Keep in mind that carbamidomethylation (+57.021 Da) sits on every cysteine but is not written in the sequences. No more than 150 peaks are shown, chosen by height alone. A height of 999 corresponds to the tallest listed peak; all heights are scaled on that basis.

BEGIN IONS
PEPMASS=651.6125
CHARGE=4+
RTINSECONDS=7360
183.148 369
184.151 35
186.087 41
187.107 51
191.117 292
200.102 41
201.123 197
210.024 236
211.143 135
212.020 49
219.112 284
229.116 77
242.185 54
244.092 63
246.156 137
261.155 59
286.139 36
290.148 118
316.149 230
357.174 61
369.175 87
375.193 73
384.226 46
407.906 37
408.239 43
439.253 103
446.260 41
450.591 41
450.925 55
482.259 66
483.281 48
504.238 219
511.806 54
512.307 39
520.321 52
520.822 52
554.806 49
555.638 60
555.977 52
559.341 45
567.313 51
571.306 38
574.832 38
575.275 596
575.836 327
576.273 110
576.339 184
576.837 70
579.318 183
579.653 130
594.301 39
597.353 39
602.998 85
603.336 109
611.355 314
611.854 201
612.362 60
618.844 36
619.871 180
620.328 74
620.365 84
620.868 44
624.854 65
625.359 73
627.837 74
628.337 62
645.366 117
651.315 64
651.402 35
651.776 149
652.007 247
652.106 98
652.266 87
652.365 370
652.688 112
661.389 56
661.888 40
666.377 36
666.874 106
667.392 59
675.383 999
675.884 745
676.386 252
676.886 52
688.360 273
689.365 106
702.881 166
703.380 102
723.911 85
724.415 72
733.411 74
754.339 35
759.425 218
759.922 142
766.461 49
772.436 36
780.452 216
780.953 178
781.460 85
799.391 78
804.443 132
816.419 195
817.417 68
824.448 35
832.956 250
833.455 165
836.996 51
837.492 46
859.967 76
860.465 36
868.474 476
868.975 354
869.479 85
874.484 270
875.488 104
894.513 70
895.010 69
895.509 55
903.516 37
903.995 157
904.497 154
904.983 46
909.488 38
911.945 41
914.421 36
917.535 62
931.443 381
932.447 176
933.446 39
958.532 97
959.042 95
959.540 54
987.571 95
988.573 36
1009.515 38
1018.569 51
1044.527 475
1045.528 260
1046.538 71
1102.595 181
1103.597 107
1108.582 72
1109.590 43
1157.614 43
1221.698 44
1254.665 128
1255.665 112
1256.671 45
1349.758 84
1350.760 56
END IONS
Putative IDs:
1) IKVGRPSNIGQAQPIIDQLAEEAR (99%)
Elemental formula: C112H191N35O36
Theoretical neutral mass: 2602.4191 Da
Error: +0.7 ppm
Explained intensity: 55%
Bonds covered: 14 of 23
Precursor neutral mass: 2602.421 Da
Order not shown by the fragments: I1-K2, V3-G10, A23-R24
Fragment ions: internal PI-CO 183.148; internal PI-CO M+1 184.151; internal GQ 186.087; internal QA 200.102; internal ID-CO 201.123; internal PI 211.143; internal ID 229.116; b2 242.185; internal DQ 244.092; y2 246.156; internal IDQ 357.174; y3 375.193; b11+++ 384.226; b12+++ 407.906; b12+++ M+1 408.239; internal PIID 439.253; b13+++ 450.591; b13+++ M+1 450.925; y4 504.238; b10++ 511.806; b10++ M+1 512.307; internal PIIDQ 567.313; y5 575.275; b11++ 575.836; y5 M+1 576.273; b11++ M+1 576.339; b11++ M+2 576.837; b12++ 611.355; b12++ M+1 611.854; y11++ 627.837; y11++ M+1 628.337; b13-H2O++ 666.377; b13-NH3++ 666.874; b13++ 675.383; b13++ M+1 675.884; b13++ M+2 676.386; b13++ M+3 676.886; y6 688.360; y6 M+1 689.365; b14++ 723.911; b14++ M+1 724.415; b15++ 780.452; b15++ M+1 780.953; b15++ M+2 781.460; y7-NH3 799.391; y7 816.419; y7 M+1 817.417; b16++ 836.996; b16++ M+1 837.492; prec+++ 868.474; b17++ 894.513; b17++ M+1 895.010; b17++ M+2 895.509; y8-NH3 914.421; y8 931.443; y8 M+1 932.447; y8 M+2 933.446; b18++ 958.532; y9 1044.527; y9 M+1 1045.528; y9 M+2 1046.538; y10 1157.614; b12 1221.698; y11 1254.665; y11 M+1 1255.665; y11 M+2 1256.671; b13 1349.758; b13 M+1 1350.760

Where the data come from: Species listed for the study: Homo sapiens and Mus musculus. The protein sample was treated with trypsin for digestion. The mass spectrometer used for acquisition was Q Exactive.